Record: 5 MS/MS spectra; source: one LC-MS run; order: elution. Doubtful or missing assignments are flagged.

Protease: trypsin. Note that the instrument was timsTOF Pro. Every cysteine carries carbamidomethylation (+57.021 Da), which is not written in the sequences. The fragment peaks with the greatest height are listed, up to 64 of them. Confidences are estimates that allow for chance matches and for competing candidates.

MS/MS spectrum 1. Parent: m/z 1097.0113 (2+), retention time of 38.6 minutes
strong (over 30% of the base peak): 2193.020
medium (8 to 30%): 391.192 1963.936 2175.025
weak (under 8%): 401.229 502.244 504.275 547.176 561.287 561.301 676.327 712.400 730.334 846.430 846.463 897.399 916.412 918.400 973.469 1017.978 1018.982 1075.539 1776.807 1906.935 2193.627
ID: TAGLNGTDGETTTQGLDGLSER
Confidence in the match: highly likely
Molecular formula: C87H145N27O39
Theoretical neutral mass: 2192.0193 Da
Precursor mass error: -5.1 ppm
Cleavage: one end was not made by the enzyme
Order not shown by the fragments: T1-G3, L4-D8, G9-E10, T13-Q14, G15-L16, S20-R22
Fragment assignments: {"2193.020": "parent+", "1963.936": "y19+", "391.192": "y3+", "846.430": "y8+", "676.327": "y6+", "730.334": "b8+", "916.412": "b10+", "973.469": "y19-H2O++", "561.301": "y5+", "1075.539": "y10+", "504.275": "y4+"}

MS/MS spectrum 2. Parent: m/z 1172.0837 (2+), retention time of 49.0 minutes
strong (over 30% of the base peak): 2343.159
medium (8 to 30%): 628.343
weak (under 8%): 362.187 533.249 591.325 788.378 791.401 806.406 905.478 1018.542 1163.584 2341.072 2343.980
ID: no peptide assigned

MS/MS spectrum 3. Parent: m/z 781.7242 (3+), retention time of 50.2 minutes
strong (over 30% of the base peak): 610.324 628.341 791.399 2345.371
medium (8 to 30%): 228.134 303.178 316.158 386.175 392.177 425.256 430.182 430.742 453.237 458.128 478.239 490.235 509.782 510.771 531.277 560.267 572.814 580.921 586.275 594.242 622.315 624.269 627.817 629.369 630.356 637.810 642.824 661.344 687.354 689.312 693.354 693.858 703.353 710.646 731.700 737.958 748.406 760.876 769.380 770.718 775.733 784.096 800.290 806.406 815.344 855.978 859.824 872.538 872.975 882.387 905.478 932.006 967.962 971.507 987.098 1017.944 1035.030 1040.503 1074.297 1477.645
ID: unknown

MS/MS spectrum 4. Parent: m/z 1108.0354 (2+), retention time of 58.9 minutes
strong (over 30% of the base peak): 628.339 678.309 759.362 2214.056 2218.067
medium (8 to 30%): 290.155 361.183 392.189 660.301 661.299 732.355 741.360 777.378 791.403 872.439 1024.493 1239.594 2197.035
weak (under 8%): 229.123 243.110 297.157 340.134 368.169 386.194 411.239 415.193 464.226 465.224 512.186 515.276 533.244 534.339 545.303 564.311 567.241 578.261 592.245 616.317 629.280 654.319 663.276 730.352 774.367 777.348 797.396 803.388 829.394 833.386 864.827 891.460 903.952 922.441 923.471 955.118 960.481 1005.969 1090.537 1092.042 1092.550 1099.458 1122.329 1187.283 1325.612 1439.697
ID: DLYANTVLSGGTTMYPGIADR
Confidence in the match: highly likely
Molecular formula: C96H151N25O33S
Theoretical neutral mass: 2214.0627 Da
Precursor mass error: -2.9 ppm
Order not shown by the fragments: D1-T6, S9-T13, P16-I18, A19-R21
Fragment assignments: {"628.339": "y6+", "678.309": "b6+", "759.362": "b7-H2O+", "791.403": "y7+", "777.378": "b7+", "361.183": "y3+", "660.301": "b6-H2O+", "1325.612": "y13+", "922.441": "y8+"}

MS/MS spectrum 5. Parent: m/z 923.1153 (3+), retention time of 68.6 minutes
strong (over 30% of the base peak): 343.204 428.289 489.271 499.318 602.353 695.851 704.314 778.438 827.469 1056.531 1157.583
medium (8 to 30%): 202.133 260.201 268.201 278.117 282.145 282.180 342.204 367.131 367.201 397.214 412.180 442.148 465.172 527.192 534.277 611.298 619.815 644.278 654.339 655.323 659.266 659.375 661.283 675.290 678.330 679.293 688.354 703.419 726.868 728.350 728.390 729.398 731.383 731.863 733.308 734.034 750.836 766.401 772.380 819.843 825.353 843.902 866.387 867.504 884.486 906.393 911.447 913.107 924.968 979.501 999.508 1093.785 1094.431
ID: IVEFLQGYDEITAMTGDGVNDAPALK
Confidence in the match: about even
Next best: IVEFLQGFDEITAM(+15.99)TGDGVNDAPALK (less likely)
Another sequence also explains some of the peaks.
Fragment assignments, taking the likeliest candidate: {"428.289": "y4+", "499.318": "y5+", "602.353": "b5+", "1157.583": "y12+", "489.271": "b4+", "1056.531": "y11+", "827.469": "y8+", "884.486": "y9+", "260.201": "y2+", "999.508": "y10+", "342.204": "b3+", "728.390": "y7+", "282.180": "internal PAL"}